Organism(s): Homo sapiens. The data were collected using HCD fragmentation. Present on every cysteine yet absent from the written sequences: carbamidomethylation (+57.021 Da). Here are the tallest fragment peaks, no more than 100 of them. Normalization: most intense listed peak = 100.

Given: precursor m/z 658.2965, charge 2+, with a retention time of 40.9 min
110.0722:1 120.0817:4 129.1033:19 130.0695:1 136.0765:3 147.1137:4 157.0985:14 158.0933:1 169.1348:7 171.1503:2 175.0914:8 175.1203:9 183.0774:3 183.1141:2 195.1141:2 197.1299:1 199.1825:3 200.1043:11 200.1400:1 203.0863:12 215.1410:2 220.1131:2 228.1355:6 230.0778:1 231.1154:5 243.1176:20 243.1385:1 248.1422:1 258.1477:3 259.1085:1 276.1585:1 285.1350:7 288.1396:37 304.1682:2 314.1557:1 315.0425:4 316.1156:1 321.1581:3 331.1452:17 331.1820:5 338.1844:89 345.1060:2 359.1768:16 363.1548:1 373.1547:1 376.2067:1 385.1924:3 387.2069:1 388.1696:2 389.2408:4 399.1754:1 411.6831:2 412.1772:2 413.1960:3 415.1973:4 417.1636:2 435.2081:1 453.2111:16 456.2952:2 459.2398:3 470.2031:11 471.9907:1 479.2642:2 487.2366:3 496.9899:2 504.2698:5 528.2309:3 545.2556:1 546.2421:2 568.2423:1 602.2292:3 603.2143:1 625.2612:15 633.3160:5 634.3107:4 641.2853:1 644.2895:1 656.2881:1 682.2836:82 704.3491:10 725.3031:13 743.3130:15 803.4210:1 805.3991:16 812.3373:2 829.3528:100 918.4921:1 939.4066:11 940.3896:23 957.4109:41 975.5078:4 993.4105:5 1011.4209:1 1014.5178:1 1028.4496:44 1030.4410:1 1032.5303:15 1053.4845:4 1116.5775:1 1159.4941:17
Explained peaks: 175.1203 -> y1 | 338.1844 -> y2 | 453.2111 -> y3 | 568.2423 -> y4 | 625.2612 -> y5 | 682.2836 -> y6 | 829.3528 -> y7 | 957.4109 -> y8 | 1028.4496 -> y9 | 1159.4941 -> y10 | 157.0985 -> b2 | 288.1396 -> b3 | 359.1768 -> b4 | 487.2366 -> b5 | 634.3107 -> b6 | 158.0933 -> y1-NH3 | 321.1581 -> y2-NH3 | 939.4066 -> y8-H2O | 940.3896 -> y8-NH3 | 1011.4209 -> y9-NH3 | 129.1033 -> a2 | 331.1820 -> a4 | 459.2398 -> a5 | 175.0914 -> MA-CO internal | 200.1043 -> AQ internal | 203.0863 -> MA internal | 230.0778 -> GGD internal | 231.1154 -> VM internal | 331.1452 -> MAQ internal | 345.1060 -> GGDD internal | 120.0817 -> F immonium | 136.0765 -> Y immonium
Likeliest peptide: GVMAQFGGDDYR [99%]
Modified residues: none; Cleavages seen: 10 of 11